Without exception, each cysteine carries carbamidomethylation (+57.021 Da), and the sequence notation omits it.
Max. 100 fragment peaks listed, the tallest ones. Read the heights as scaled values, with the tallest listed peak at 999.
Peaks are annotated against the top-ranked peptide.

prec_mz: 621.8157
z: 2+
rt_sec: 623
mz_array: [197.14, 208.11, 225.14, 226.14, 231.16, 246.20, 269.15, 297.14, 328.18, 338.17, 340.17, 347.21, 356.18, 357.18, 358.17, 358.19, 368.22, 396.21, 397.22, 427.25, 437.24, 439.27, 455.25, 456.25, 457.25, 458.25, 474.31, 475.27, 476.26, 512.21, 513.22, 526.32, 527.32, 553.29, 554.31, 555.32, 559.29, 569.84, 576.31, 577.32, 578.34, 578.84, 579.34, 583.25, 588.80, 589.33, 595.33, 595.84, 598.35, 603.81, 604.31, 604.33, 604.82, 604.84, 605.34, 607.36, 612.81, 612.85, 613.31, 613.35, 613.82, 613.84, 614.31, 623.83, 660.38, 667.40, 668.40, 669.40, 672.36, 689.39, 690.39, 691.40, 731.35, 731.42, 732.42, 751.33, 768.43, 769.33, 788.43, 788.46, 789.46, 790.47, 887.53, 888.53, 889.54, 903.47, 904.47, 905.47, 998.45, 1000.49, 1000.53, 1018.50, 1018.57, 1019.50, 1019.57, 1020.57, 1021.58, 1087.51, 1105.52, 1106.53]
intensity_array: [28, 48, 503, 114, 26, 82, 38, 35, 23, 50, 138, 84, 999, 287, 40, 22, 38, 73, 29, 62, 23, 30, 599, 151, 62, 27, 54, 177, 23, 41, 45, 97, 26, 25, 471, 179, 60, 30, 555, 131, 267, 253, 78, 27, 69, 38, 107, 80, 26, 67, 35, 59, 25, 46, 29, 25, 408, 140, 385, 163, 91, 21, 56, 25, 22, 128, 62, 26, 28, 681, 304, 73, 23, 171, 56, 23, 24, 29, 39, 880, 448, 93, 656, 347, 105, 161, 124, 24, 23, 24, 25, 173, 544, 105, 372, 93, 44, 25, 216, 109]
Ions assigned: 197.14: a2, 225.14: b2, 328.18: a3, 338.17: b3-H2O, 347.21: y3, 356.18: b3, 357.18: b3 isotope, 427.25: a4, 437.24: b4-H2O, 455.25: b4, 456.25: b4 isotope, 475.27: y4, 476.26: y4 isotope, 554.31: b5, 555.32: b5 isotope, 559.29: y5-NH3, 576.31: y5, 577.32: y5 isotope, 578.34: y10 2+, 612.81: precursor-H2O 2+, 667.40: b6, 668.40: b6 isotope, 672.36: y6-NH3, 689.39: y6, 690.39: y6 isotope, 768.43: b7, 788.46: y7, 789.46: y7 isotope, 887.53: y8, 888.53: y8 isotope, 1000.53: y9-H2O, 1018.57: y9, 1019.50: y9 isotope
Hits:
* SHMVVLTQGDR, probability 0.99
Monoisotopic mass: 1241.6187 Da
Error: -1.5 ppm
Matched intensity: 65%
Species: Saccharomyces cerevisiae
Precursor neutral mass: 1241.617 Da

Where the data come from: Sample from Saccharomyces cerevisiae. Proteolytic enzyme: trypsin. Fragments were measured at unit resolution, so match them within 0.5 m/z.